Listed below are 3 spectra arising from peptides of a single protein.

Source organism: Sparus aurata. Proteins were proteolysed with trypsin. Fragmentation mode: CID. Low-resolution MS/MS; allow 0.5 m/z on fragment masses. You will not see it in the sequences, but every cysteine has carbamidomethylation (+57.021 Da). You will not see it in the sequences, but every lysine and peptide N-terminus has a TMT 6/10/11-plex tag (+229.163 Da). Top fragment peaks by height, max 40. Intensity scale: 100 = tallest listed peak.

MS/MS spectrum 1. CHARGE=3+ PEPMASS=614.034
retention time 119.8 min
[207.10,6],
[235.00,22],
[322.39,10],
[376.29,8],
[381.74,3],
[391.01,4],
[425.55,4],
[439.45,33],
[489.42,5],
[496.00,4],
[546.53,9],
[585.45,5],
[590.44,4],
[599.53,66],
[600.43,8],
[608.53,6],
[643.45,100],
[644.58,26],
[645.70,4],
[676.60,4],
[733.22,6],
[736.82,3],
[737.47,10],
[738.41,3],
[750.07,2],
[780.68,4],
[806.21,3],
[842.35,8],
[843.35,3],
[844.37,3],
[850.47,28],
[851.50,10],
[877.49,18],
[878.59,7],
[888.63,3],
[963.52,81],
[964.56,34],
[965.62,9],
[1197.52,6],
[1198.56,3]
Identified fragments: 322.39 is y4²⁺ | 376.29 is y1 | 391.01 is y5²⁺ | 439.45 is y6²⁺ | 489.42 is y2 | 496.00 is y7²⁺ | 546.53 is y3 | 599.53 is b8²⁺ | 643.45 is y4 | 644.58 is y4 iso1 | 676.60 is b10²⁺ | 733.22 is b11²⁺ | 737.47 is b4 | 738.41 is b4 iso1 | 780.68 is y5 | 850.47 is b5 | 851.50 is b5 iso1 | 877.49 is y6 | 878.59 is y6 iso1 | 963.52 is b6 | 964.56 is b6 iso1 | 1197.52 is b8 | 1198.56 is b8 iso1
Peptide: ISCFLLPHPGLK (confidence 0.99)

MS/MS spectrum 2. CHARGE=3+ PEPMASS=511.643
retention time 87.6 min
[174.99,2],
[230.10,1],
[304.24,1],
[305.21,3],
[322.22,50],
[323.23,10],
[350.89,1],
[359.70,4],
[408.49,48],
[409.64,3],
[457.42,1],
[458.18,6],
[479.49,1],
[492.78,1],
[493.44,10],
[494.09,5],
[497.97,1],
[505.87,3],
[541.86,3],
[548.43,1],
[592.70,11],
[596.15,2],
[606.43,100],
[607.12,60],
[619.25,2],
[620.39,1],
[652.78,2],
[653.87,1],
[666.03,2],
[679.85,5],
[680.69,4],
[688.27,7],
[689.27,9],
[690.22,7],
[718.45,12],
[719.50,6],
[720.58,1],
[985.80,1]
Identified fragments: 305.21 is y2-NH3 | 322.22 is y2 | 359.70 is y6²⁺ | 408.49 is b3²⁺ | 458.18 is b4²⁺ | 493.44 is b5²⁺ | 505.87 is parent-H2O³⁺ | 541.86 is b6²⁺ | 606.43 is b7²⁺ | 679.85 is b8²⁺ | 718.45 is y6 | 719.50 is y6 iso1
Peptide: LKDVAPEFR (confidence 0.99)

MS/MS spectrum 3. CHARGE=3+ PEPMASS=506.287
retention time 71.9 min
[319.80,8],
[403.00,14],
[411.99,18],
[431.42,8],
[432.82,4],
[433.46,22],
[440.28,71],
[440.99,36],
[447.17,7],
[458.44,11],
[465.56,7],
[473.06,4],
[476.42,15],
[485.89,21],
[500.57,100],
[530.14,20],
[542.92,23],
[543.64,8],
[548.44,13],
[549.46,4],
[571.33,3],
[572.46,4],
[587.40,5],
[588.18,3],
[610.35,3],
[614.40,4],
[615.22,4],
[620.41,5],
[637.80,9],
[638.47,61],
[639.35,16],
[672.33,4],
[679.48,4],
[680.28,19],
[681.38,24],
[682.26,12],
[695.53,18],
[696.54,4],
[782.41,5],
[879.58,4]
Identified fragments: 319.80 is b4²⁺ | 403.00 is b6-H2O²⁺ | 411.99 is b6²⁺ | 431.42 is y6-H2O²⁺ | 433.46 is y2 | 440.28 is y6²⁺ | 476.42 is b7-H2O²⁺ | 500.57 is parent-H2O³⁺ | 542.92 is b8²⁺ | 548.44 is y3 | 549.46 is y3 iso1 | 571.33 is b9²⁺ | 620.41 is b4-H2O | 638.47 is b4 | 639.35 is b4 iso1 | 695.53 is y4 | 696.54 is y4 iso1 | 782.41 is y5 | 879.58 is y6
Peptide: VATHPSFDGK (confidence 0.99)

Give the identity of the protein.
Atlastin 3 (ATL3, A0A671UMT4).

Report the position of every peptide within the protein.
ISCFLLPHPGLK (246-257), VATHPSFDGK (258-267), LKDVAPEFR (268-276).

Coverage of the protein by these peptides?
31 out of 535 residues (6%).